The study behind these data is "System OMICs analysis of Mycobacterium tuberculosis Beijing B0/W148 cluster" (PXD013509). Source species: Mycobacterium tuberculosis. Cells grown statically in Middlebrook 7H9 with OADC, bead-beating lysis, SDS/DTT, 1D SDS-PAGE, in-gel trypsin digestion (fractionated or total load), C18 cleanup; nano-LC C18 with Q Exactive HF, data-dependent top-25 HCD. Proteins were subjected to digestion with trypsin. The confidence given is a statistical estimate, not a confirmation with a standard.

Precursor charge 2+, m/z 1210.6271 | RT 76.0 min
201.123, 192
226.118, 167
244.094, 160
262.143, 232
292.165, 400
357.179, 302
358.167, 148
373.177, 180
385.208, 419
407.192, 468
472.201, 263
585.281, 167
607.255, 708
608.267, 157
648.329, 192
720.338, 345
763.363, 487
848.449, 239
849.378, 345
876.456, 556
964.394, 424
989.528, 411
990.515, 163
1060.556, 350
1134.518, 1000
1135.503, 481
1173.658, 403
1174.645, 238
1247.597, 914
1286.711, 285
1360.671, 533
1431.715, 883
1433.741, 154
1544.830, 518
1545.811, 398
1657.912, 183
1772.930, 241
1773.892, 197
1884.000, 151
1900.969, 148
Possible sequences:
1. YKDLQDIIAILGIDELSEEDK (confidence 0.99)
Chemical formula: C107H174N24O39
Precursor mass error: +1.1 ppm
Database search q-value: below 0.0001
Source protein: ATP synthase subunit beta (atpD, P9WPU5)
Location: 390-410
Taxon: Mycobacterium tuberculosis
Neutral mass: 2419.240 Da
Stretches of unproven order: Y1-K2, G12-I13, S17-E19, D20-K21
What each peak is: 262.143 y2, 607.255 y5, 720.338 y6, 849.378 y7, 964.394 y8, 1134.518 y10, 1247.597 y11, 1360.671 y12, 1431.715 y13, 1544.830 y14, 1657.912 y15, 1772.930 y16, 1900.969 y17, 292.165 b2, 407.192 b3, 648.329 b5, 763.363 b6, 876.456 b7, 989.528 b8, 1060.556 b9, 1173.658 b10, 1286.711 b11, 373.177 y3-H2O, 1884.000 b17-NH3, 848.449 a7, 201.123 internal LS, 244.094 internal QD, 357.179 internal DLQ, 472.201 internal DLQD